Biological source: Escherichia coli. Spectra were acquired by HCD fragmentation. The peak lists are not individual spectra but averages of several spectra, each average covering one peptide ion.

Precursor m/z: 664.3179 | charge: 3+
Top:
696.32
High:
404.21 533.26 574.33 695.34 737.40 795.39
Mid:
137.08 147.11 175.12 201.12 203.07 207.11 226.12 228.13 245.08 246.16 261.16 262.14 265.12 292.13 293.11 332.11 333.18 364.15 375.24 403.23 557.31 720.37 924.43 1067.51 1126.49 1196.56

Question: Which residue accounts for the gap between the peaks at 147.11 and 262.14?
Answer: The separation is 115.03, consistent with asparagine (N) with deamidation at residue mass 115.03.

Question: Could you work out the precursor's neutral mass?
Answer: Taking the proton mass 1.00728 off the m/z and then multiplying by 3 gives 1989.932 Da.

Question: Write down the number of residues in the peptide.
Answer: Peptide length = 17 residues.

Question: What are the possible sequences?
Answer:
1. KFVQAYQSDEVYEAAN[Deamidated]K: 0.99

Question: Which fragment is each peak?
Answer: 147.11 [y1 +K], 262.14 [y2 +N[Deamidated]], 333.18 [y3 +A], 404.21 [y4 +A], 533.26 [y5 +E], 696.32 [y6 +Y], 795.39 [y7 +V], 924.43 [y8 +E], 1126.49 [y10 +SD], 375.24 [b3 +KFV], 574.33 [b5 +QA], 737.40 [b6 +Y], 1067.51 [b9 +QSD], 1196.56 [b10 +E], 557.31 [b5-NH3], 720.37 [b6-NH3], 203.07 [SD internal], 228.13 [VQ internal], 245.08 [DE internal], 265.12 [YE-CO internal], 292.13 [YQ internal], 293.11 [YE internal], 332.11 [SDE internal], 364.15 [YEA internal]

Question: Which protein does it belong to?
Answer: D-methionine-binding lipoprotein MetQ (metQ, P28635), residues 245 to 261.